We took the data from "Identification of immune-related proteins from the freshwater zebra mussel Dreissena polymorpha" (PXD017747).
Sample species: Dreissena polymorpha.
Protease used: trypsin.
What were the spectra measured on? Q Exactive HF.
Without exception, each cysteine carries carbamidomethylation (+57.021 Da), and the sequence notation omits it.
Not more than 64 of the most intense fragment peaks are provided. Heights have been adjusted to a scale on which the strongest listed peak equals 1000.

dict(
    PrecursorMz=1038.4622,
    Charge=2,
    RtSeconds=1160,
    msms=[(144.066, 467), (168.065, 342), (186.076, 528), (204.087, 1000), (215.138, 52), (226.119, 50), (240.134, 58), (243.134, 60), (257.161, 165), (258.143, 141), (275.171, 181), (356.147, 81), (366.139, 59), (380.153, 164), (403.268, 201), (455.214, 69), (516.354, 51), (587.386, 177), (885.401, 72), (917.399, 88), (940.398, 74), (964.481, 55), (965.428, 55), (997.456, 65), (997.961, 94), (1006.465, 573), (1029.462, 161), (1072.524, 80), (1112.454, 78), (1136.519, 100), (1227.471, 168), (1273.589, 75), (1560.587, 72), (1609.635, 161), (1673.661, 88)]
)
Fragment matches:
275.171: y2
403.268: y3
516.354: y4
587.386: y5
964.481: y8
1136.519: y10
1273.589: y11
917.399: y16 2+
243.134: b2
940.398: b8
1112.454: b10
1227.471: b11
1560.587: b14
1673.661: b15
965.428: b17 2+
257.161: y2-H2O
258.143: y2-NH3
1072.524: y10-CH4SO
885.401: y16-CH4SO 2+
215.138: a2
1006.465: precursor-CH4SO 2+
1029.462: precursor-H2O 2+
Interpretation: LESQEDTHGDDM(ox)DALKQK - 0.99
Modifications: oxidation on M12
Matched intensity: 47%
Bonds covered: 10 of 17
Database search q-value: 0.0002
Taxon: Dreissena polymorpha